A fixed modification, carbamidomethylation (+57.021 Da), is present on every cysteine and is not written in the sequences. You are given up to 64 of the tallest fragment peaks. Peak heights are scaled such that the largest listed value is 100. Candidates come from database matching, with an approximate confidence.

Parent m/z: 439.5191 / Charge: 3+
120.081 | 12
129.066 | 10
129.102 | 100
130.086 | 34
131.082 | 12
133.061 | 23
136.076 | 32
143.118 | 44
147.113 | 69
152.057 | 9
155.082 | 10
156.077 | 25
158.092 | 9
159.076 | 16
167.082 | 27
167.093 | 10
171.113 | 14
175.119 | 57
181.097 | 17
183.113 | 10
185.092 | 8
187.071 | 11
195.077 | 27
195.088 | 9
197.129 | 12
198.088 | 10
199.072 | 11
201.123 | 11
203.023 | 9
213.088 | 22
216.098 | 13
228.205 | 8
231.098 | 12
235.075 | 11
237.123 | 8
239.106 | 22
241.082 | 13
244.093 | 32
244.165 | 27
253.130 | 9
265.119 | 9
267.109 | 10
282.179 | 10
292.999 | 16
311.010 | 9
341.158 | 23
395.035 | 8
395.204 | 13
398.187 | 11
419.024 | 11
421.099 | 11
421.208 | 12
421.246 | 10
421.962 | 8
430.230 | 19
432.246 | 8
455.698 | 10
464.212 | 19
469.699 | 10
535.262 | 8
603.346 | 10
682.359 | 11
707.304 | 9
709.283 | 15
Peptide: EEMNEDHSTPK, probability 90%
Modifications: none
Elemental formula: C52H81N15O23S
Theoretical neutral mass: 1315.5350 Da
Precursor mass error: +0.3 ppm
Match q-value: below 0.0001
Protein match: Serine/threonine-protein kinase TAO3 (TAOK3, Q9H2K8)
Location: 565-575
Protein's organism: Homo sapiens
Observed mass: 1315.535 Da
Order not fixed by the main ion series: E1-M3, N4-H7, S8-T9
Annotated peaks:
- 129.10: y1-H2O
- 130.09: y1-NH3
- 147.11: y1
- 231.10: a2
- 241.08: b2-H2O
- 244.17: y2
- 398.19: y7-H2O^2
- 432.25: y4
- 455.70: y8-NH3^2
- 464.21: y8^2

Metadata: Species: Homo sapiens. Sample conditions: strain: MOLM-14; material: cells; genotype: NRAS G12C; extract: multiplexed kinase inhibitor bead enrichment. Digestion of the proteins employed trypsin. How were the spectra acquired? On Q Exactive HF, using HCD.